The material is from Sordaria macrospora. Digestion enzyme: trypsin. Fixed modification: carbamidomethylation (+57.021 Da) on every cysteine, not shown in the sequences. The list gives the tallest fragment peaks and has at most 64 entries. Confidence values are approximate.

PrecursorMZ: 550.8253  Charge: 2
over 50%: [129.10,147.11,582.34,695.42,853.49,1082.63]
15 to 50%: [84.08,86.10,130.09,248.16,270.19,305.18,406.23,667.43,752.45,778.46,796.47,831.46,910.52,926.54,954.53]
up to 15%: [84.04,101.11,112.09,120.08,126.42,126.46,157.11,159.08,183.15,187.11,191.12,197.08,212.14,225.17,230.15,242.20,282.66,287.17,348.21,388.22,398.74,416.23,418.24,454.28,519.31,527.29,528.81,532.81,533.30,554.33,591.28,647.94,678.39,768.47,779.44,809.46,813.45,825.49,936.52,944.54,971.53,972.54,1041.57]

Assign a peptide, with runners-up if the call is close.
RLPSQLTGTK, probability 99%

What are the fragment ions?
147.11 (y1 +K) | 248.16 (y2 +T) | 305.18 (y3 +G) | 406.23 (y4 +T) | 519.31 (y5 +L) | 831.46 (y8 +PSQ) | 416.23 (y8²⁺) | 944.54 (y9 +L) | 270.19 (b2 +RL) | 454.28 (b4 +PS) | 582.34 (b5 +Q) | 695.42 (b6 +L) | 348.21 (b6²⁺) | 796.47 (b7 +T) | 398.74 (b7²⁺) | 853.49 (b8 +G) | 954.53 (b9 +T) | 129.10 (y1-H2O) | 130.09 (y1-NH3) | 230.15 (y2-H2O) | 287.17 (y3-H2O) | 388.22 (y4-H2O) | 813.45 (y8-H2O) | 926.54 (y9-H2O) | 282.66 (b5-H2O²⁺) | 678.39 (b6-NH3) | 778.46 (b7-H2O) | 779.44 (b7-NH3) | 418.24 (b8-H2O²⁺) | 936.52 (b9-H2O) | 242.20 (a2) | 667.43 (a6) | 768.47 (a7) | 825.49 (a8) | 159.08 (internal-TG) | 84.04 (immonium Q-NH3) | 84.08 (immonium K-NH3) | 86.10 (immonium L/I) | 101.11 (immonium K) | 112.09 (immonium R-NH3)

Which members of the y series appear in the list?
y1, y2, y3, y4, y5, y8 and y9.

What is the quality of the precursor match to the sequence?
The error is +1.0 ppm, given a calculated m/z of 550.8248.

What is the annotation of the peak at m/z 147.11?
Assignment for m/z 147.11: y1, i.e. the last residue (K), charge 1+.

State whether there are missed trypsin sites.
missed=1; after R1.